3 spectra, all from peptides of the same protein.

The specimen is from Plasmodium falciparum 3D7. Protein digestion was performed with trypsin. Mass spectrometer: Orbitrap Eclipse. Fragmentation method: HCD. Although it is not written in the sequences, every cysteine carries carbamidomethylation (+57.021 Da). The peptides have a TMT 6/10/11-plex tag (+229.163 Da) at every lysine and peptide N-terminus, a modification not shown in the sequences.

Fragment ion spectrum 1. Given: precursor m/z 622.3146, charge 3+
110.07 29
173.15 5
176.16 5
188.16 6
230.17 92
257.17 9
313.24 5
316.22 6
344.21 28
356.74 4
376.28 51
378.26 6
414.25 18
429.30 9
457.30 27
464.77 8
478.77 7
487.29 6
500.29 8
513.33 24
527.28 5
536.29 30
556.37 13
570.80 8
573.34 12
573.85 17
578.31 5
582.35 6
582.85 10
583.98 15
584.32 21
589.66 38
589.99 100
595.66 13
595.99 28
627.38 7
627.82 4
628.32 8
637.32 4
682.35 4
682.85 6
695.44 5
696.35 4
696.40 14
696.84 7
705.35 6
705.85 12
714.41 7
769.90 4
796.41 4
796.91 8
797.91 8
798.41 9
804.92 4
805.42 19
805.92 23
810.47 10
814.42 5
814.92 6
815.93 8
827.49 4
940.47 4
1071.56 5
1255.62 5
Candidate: NIVRDEDS[+79.9663]NHK, probability 0.99
Annotated peaks: 230.17 tag ion, 376.28 y1, 589.66 prec-H3PO4^3+, 536.29 b7^2+, 110.07 H immonium, 344.21 b1, 457.30 b2, 513.33 y2, 414.25 b5^2+, 696.40 y4-H3PO4, 556.37 b3, 810.47 b5-NH3, 429.30 a2, 257.17 y2^2+, 570.80 b8-H3PO4^2+, 627.38 y3, 478.77 b6^2+, 316.22 a1, 1071.56 b7, 695.44 b4-NH3, 527.28 b7-H2O^2+, 827.49 b5, 356.74 b4^2+, 940.47 y6-H3PO4, 696.35 b10-H3PO4^2+, 627.82 b9-H3PO4^2+

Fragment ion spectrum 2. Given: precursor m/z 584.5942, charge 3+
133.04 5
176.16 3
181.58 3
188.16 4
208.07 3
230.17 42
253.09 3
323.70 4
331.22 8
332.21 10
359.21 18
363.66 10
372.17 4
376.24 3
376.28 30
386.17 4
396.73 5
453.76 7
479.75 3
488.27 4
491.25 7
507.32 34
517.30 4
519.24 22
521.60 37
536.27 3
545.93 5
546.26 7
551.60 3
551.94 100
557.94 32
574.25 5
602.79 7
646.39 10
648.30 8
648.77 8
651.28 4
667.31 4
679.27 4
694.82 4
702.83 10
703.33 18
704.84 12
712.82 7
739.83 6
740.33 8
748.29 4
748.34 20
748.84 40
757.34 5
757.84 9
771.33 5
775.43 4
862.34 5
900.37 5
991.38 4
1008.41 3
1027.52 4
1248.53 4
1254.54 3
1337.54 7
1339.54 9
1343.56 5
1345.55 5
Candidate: ECCS[+79.9663]NERMK, probability 0.99
Annotated peaks: 551.94 prec-H3PO4^3+, 230.17 tag ion, 507.32 y2, 376.28 y1, 519.24 b2, 359.21 b1, 332.21 y3^2+, 646.39 y3-NH3, 331.22 a1, 648.30 y8-H3PO4^2+, 491.25 a2, 453.76 y5^2+, 133.04 C(cam) immonium, 574.25 b7-H3PO4^2+, 862.34 b5-H3PO4, 396.73 y4^2+, 651.28 a3, 679.27 b3, 991.38 b6-H3PO4, 748.29 b4-H3PO4, 323.70 y3-NH3^2+, 775.43 y4-NH3, 488.27 y6-H3PO4^2+

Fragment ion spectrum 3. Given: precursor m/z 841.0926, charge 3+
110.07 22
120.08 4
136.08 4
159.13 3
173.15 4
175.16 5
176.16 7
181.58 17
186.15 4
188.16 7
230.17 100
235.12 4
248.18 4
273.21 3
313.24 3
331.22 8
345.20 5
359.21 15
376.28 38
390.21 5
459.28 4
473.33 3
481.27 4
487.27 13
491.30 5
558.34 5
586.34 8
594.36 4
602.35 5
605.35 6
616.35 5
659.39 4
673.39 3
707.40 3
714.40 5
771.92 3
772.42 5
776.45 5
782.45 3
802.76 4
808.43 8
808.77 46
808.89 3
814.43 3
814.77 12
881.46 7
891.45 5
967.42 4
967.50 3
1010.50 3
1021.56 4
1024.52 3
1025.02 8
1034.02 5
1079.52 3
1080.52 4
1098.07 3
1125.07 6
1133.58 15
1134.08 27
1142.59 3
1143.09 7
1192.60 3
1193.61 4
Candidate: EQVQCKIS[+79.9663]EFENDK, probability 0.99
Annotated peaks: 230.17 tag ion, 376.28 y1, 359.21 b1, 487.27 b2, 808.43 prec-H3PO4^3+, 331.22 a1, 586.34 b3, 881.46 y5, 605.35 y3, 616.35 b6^2+, 772.42 b9-H3PO4^2+ 13C, 714.40 b4, 558.34 a3, 491.30 y2, 1080.52 y7-H3PO4 13C, 459.28 a2, 120.08 F immonium, 1193.61 y8-H3PO4 13C, 771.92 b9-H3PO4^2+, 707.40 b8-H3PO4^2+, 1024.52 b13-H3PO4^2+, 1079.52 y7-H3PO4, 1010.50 y6, 1192.60 y8-H3PO4

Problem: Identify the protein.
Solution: Phosphatidylinositol 4-phosphate 5-kinase (PIP5K, Q8I239).